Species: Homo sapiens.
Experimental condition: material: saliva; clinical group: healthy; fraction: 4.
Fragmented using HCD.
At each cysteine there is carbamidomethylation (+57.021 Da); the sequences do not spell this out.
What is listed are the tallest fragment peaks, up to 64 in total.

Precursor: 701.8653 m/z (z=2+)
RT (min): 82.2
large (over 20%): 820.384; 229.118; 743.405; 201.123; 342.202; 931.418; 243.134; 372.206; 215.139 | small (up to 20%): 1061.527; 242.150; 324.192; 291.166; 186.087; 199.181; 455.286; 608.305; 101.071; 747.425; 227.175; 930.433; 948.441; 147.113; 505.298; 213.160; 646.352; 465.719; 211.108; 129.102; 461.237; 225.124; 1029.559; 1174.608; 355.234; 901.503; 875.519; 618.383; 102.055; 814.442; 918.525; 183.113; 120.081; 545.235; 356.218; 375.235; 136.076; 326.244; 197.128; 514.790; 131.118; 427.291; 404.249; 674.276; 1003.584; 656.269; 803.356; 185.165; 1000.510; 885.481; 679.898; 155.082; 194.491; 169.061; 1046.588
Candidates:
* EVLLQPDFNAEK - firm, 99%
Mods: none | Elemental formula: C63H99N15O21 | Monoisotopic mass: 1401.7140 Da | Precursor mass error: +1.5 ppm | Matched intensity: 64% | Bonds covered: 7 of 11 | Source protein: Lipocalin-15 (LCN15, Q6UWW0) | Organism: Homo sapiens
Fragment annotation: 820.384: y(7), 229.118: b(2), 201.123: a(2), 342.202: b(3), 931.418: y(8)-NH3, 1061.527: y(9), 242.150: int LQ, 324.192: b(3)-H2O, 186.087: int NA, 199.181: int LL-CO, 455.286: b(4), 608.305: y(5), 101.071: immonium Q, 227.175: int LL, 930.433: y(8)-H2O, 948.441: y(8), 147.113: y(1), 213.160: int VL, 465.719: y(8)-H2O++, 211.108: b(2)-H2O, 129.102: y(1)-H2O, 461.237: y(4), 1174.608: y(10), 355.234: int LLQ, 102.055: a(1), 120.081: immonium F, 545.235: int PDFNA, 326.244: int VLL, 427.291: a(4), 674.276: int PDFNAE, 803.356: y(7)-NH3, 185.165: int VL-CO